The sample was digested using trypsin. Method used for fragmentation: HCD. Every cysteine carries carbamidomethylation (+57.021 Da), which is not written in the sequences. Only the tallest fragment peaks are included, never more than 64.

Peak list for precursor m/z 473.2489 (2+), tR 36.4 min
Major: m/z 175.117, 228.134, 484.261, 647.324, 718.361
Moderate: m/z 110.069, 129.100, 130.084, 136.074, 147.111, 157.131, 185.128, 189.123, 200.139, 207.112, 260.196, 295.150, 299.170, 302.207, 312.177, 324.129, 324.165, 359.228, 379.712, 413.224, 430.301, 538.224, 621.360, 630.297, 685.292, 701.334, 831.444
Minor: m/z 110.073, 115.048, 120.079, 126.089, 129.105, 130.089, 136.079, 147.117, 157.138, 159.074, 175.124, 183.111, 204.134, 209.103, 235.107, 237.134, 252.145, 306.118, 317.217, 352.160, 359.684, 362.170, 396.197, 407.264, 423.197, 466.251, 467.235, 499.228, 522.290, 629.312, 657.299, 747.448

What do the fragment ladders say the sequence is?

The neutral mass of the precursor (m/z 473.2489, 2+) is 944.483 Da.

Beginning at water plus a proton (19.018), read the y ions from the C-terminus:
y1 175.117: +156.099 = R
y2 312.177: +137.060 = H
y3 413.224: +101.047 = T
y4 484.261: +71.037 = A
y5 647.324: +163.063 = Y
y6 718.361: +71.037 = A
y7 831.444: +113.083 = L/I
Gap from the last y ion to MH+: 114.05 = tentatively N, or G + G

The b series goes from the N-terminus, and its starting value is a proton (1.007):
b? 115.048: +114.041 = tentatively N, or G + G
b? 228.134: +113.086 = L/I
b? 299.170: +71.036 = A

What the steps support is [114.041 Da]LAYATHR; they leave the rest open. Each L may be isoleucine.

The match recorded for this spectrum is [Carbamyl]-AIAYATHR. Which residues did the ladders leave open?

- [Carbamyl]-A: calculated 114.043, observed 114.041
Calculated mass 944.483 Da; observed 944.483 Da.

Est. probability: 0.99
Interpreted peaks:
175.117  y(1)
312.177  y(2)
413.224  y(3)
484.261  y(4)
647.324  y(5)
324.165  y(5)²⁺
718.361  y(6)
359.684  y(6)²⁺
831.444  y(7)
115.048  b(1)
228.134  b(2)
299.170  b(3)
295.150  y(2)-NH3
396.197  y(3)-NH3
466.251  y(4)-H2O
467.235  y(4)-NH3
629.312  y(5)-H2O
630.297  y(5)-NH3
701.334  y(6)-NH3
200.139  a(2)
157.131  IA-CO internal
185.128  IA internal
207.112  AY-CO internal
235.107  AY internal
110.073  imm. H
136.074  imm. Y